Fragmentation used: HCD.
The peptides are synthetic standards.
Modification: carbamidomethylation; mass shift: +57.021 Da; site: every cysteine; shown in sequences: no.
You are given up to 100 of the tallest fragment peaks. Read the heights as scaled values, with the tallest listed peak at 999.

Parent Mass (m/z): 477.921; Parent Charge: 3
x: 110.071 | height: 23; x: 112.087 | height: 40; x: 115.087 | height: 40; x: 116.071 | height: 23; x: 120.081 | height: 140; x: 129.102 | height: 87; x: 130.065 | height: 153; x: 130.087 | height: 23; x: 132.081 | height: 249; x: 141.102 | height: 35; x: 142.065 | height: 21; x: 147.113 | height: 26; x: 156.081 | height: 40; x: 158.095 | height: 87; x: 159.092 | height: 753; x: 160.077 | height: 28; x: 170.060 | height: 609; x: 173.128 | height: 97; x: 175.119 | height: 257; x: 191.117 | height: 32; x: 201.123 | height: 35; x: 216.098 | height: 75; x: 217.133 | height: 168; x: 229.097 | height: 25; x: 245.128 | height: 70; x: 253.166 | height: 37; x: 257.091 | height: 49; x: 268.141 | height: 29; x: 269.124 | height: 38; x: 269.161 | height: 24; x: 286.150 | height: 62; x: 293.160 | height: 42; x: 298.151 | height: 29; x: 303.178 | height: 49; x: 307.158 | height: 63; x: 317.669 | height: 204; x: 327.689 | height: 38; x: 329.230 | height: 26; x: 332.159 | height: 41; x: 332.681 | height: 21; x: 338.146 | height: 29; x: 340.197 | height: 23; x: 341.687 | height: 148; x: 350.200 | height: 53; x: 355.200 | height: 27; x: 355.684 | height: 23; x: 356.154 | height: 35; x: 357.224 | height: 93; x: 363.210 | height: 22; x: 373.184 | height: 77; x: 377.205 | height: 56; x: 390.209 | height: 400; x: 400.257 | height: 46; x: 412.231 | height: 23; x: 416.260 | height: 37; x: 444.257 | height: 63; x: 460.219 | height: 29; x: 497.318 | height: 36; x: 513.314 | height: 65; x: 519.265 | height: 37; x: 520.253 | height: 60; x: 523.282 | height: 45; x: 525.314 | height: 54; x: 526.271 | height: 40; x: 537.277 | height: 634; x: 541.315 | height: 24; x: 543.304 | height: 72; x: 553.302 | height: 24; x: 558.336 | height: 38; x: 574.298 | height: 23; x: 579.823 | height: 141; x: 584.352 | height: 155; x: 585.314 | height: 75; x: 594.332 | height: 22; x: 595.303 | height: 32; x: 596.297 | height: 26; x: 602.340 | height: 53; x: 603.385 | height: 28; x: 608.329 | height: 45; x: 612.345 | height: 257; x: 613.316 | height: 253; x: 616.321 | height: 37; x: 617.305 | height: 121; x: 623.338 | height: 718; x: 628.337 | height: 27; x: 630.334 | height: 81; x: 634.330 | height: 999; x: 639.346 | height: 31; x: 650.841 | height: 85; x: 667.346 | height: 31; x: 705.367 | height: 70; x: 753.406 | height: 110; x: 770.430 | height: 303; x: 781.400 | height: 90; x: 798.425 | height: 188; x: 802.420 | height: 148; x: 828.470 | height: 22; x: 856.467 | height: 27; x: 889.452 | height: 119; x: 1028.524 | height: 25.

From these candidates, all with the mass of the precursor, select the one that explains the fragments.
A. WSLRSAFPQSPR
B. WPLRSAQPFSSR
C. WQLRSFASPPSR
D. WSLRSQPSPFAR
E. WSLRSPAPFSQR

E (WSLRSPAPFSQR).

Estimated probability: 0.99
Peak identities:
175.119 → y1
303.178 → y2
390.209 → y3
537.277 → y4
634.330 → y5
317.669 → y5 2+
705.367 → y6
802.420 → y7
889.452 → y8
523.282 → y9 2+
579.823 → y10 2+
623.338 → y11 2+
543.304 → b4
630.334 → b5
798.425 → b7
286.150 → y2-NH3
373.184 → y3-NH3
519.265 → y4-H2O
520.253 → y4-NH3
616.321 → y5-H2O
617.305 → y5-NH3
1028.524 → y9-NH3
307.158 → b5-NH3 2+
355.684 → b6-NH3 2+
781.400 → b7-NH3
602.340 → a5
770.430 → a7
173.128 → int(SL-CO)
201.123 → int(SL)
216.098 → int(SQ)
217.133 → int(PF-CO)
245.128 → int(PF)
332.159 → int(PFS)
357.224 → int(SLR)
412.231 → int(RSPA)
444.257 → int(SLRS)
460.219 → int(PFSQ)
112.087 → imm R-NH3
120.081 → imm F
159.092 → imm W